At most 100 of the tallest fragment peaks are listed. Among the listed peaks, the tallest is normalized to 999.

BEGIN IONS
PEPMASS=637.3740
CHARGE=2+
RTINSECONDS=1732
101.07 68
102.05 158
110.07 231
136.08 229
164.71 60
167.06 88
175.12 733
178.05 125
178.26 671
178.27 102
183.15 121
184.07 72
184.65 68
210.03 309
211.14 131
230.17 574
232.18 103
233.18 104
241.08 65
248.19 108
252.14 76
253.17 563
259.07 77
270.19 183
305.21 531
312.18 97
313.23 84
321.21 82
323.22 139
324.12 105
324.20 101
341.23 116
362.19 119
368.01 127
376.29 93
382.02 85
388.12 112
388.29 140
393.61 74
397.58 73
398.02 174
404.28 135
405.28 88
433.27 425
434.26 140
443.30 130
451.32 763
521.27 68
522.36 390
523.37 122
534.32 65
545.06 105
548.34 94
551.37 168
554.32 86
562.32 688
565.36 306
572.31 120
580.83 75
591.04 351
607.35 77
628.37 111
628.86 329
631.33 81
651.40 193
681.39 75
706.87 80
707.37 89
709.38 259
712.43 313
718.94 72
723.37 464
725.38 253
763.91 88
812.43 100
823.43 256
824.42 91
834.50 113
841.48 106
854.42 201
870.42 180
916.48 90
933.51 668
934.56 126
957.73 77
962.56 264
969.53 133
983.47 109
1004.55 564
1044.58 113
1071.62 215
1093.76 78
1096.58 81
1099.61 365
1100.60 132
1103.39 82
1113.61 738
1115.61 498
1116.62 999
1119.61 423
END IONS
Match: LRAPLPWQHR
Estimated confidence: 90%
Elemental formula: C59H92N20O12 | Theoretical neutral mass: 1272.7204 Da | Protein match: Basement membrane-specific heparan sulfate proteoglycan core protein (Hspg2, Q05793) | Species: Mus musculus | Observed mass: 1272.733 Da | Residues the ladder does not order: P4-L5, P6-W7
Identified fragments: imm. Q = 101.07, imm. H = 110.07, y_1 = 175.12, b_2-NH3 = 253.17, b_2 = 270.19, y_2 = 312.18, a_3 = 313.23, b_3-NH3 = 324.20, b_3 = 341.23, y_5^2+ = 362.19, a_5 = 523.37, b_5 = 551.37, y_9-NH3^2+ = 572.31, y_9^2+ = 580.83, precursor-H2O^2+ = 628.37, precursor-NH3^2+ = 628.86, y_5 = 723.37, b_7 = 834.50, y_7-NH3 = 916.48, y_7 = 933.51, a_8 = 934.56, b_8 = 962.56, y_8 = 1004.55, a_9 = 1071.62, b_9 = 1099.61

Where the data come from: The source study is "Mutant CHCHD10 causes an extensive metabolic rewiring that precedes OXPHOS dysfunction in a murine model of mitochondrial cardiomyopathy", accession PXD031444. Taxonomy: Mus musculus. Sample details: material: heart. Cleavage enzyme: trypsin. The measurements used Orbitrap Fusion Lumos as the mass spectrometer and HCD for fragmentation.